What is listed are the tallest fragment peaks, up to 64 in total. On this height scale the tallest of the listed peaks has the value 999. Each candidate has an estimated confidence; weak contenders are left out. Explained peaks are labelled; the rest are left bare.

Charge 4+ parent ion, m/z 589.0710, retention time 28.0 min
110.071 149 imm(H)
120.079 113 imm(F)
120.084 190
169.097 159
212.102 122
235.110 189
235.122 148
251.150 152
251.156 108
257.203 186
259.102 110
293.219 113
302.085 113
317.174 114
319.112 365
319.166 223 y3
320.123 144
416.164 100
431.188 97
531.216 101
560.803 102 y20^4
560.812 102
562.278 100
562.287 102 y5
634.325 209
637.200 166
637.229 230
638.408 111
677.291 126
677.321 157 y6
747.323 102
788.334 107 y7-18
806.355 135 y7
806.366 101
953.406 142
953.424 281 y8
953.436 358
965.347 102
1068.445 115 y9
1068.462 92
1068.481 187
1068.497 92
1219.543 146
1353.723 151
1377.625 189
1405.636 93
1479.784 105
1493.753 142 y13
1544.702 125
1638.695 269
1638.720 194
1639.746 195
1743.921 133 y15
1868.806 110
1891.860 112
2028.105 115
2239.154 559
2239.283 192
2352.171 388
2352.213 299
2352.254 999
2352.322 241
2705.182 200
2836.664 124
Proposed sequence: LPNTALHLKALLDFEDKDGDK
Chance of being right: 90%
Mods: none | Formula: C105H169N27O34 | Calculated mass: 2352.2325 Da | Mass error: +9.5 ppm | Cleavages seen: 9 of 20 | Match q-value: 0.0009 | From protein: Major vault protein (MVP, Q14764)

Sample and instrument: Species sampled: Homo sapiens. HLA-DQ-bound peptides were purified with an HLA-DQ-specific antibody from 16 HLA-homozygous B lymphoblastoid cell lines covering 14 frequent HLA-DQ molecules. The data were used to train and evaluate a peptide presentation predictor and to test whether trans-only HLA-DQ alpha/beta variants contribute to the HLA-DQ immunopeptidome. Each cell line's eluate was fractionated by reversed-phase HPLC, and each fraction was run separately. Conditions of this sample: run type: fraction series; strain: IHW09063; material: HLA-homozygous B lymphoblastoid cells; medium: RPMI with 15% fetal bovine serum and sodium pyruvate; extract: HLA-DQ-bound peptides (SPVL3 antibody affinity eluate); fraction: RP-HPLC fraction 23. No enzymatic digestion preceded the measurement of these peptides. Instrument: TripleTOF 5600.